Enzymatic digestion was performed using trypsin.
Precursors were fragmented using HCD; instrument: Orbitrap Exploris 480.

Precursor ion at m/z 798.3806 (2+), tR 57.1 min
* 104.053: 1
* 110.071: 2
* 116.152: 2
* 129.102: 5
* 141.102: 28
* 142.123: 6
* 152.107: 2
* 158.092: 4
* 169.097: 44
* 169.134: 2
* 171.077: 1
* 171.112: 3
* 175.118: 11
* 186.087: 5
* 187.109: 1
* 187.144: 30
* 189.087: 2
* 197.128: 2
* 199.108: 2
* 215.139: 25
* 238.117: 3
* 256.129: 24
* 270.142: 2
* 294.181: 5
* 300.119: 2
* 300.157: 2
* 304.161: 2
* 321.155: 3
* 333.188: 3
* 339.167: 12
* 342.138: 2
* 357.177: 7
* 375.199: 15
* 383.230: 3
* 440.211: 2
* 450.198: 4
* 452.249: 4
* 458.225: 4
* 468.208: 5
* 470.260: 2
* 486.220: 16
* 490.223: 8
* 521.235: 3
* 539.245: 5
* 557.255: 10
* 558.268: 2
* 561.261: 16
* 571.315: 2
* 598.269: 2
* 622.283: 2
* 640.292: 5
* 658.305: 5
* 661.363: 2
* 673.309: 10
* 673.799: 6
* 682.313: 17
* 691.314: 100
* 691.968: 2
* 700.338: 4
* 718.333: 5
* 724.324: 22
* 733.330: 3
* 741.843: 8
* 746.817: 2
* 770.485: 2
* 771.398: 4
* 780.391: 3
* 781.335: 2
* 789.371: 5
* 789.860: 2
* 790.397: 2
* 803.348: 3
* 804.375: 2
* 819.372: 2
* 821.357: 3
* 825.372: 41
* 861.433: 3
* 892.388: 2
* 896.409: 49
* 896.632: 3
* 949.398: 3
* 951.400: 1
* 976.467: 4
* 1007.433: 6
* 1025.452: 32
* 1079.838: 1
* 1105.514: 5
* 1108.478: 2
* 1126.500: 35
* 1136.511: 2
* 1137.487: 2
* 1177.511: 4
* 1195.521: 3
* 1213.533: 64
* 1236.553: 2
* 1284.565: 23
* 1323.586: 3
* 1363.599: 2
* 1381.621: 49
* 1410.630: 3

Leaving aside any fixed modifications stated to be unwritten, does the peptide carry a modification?
No.

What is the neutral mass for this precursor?
1594.747 Da, found by subtracting 1.00728 from the m/z and multiplying the difference by 2.

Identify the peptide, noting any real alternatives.
  ITPASTEATYADAER	99%

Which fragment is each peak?
y13^2+ 691.314
y11 1213.533
y13 1381.621
y8 896.409
int. PA 169.097
y7 825.372
y10 1126.500
y9 1025.452
a2 187.144
int. PA-CO 141.102
b2 215.139
int. PAS 256.129
y12 1284.565
y6 724.324
y13-H2O^2+ 682.313
y5 561.261
int. PASTE 486.220
y3 375.199
y1 175.118
int. PASTEA 557.255
y4 490.223
y14^2+ 741.843
int. TPAS 357.177
y9-H2O 1007.433
b3-H2O 294.181
precursor-H2O^2+ 789.371
y1-NH3 158.092
b5-H2O 452.249
y11-H2O 1195.521
int. PAS-H2O 238.117
b4 383.230
y14-NH3^2+ 733.330
int. TP-CO 171.112
b5 470.260
precursor-NH3^2+ 789.860
y13-H2O 1363.599
int. TP 199.108
y11-H2O^2+ 598.269
int. TPA 270.142
y2 304.161
b2-H2O 197.128
int. ST 189.087
y10-H2O 1108.478
int. ST-H2O 171.077

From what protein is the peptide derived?
Mannitol dehydrogenase (RL0098, Q1MN66, Rhizobium johnstonii), residues 228 to 242 (shared; other genes: 9).

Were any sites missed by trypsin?
None.

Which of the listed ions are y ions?
y1, y2, y3, y4, y5, y6, y7, y8, y9, y10, y11, y12, y13 and y14.

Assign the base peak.
The identity of the m/z 691.314 peak is y13^2+: the last 13 residues (PASTEATYADAER), charge 2+.